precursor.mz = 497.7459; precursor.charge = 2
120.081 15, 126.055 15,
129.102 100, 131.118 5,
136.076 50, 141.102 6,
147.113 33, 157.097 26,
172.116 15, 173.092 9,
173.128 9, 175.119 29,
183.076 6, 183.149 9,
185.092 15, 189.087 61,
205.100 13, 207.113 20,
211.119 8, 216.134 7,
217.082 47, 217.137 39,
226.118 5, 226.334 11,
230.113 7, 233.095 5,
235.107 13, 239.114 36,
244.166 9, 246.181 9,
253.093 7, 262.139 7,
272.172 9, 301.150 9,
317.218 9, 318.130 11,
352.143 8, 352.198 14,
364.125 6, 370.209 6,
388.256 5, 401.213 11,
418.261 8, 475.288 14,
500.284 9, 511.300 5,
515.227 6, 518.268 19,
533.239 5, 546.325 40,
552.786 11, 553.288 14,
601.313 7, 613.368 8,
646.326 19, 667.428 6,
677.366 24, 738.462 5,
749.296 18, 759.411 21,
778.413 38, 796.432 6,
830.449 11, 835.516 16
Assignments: y1 +K 147.113 | y2 +V 246.181 | y3 +A 317.218 | y4 +A 388.256 | y5 +S 475.288 | y6 +A 546.325 | y7 +M 677.366 | y8 +T 778.413 | b2 +SE 217.082 | b3 +T 318.130 | y1-18 129.102 | a2 189.087 | int ASA 230.113 | int ASAA 301.150
Suggested sequence: SETMASAAVK
Posterior probability: 0.99
Alternative assignments: none
Molecular formula: C40H71N11O16S | Bond coverage: 8 of 9 | Species: Rattus norvegicus | Peptide ends: one end was not made by the enzyme | Residues whose order the peaks leave open: S1-E2

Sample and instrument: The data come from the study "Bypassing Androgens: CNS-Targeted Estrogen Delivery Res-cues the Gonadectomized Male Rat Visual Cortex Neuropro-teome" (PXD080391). The sample was sourced from Rattus norvegicus. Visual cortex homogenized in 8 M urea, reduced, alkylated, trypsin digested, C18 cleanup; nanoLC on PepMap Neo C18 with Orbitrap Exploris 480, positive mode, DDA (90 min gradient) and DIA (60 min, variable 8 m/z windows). Conditions of this sample: strain: Brown Norway; material: visual cortex. Proteolysis: trypsin. Instrument of acquisition: Orbitrap Exploris 480.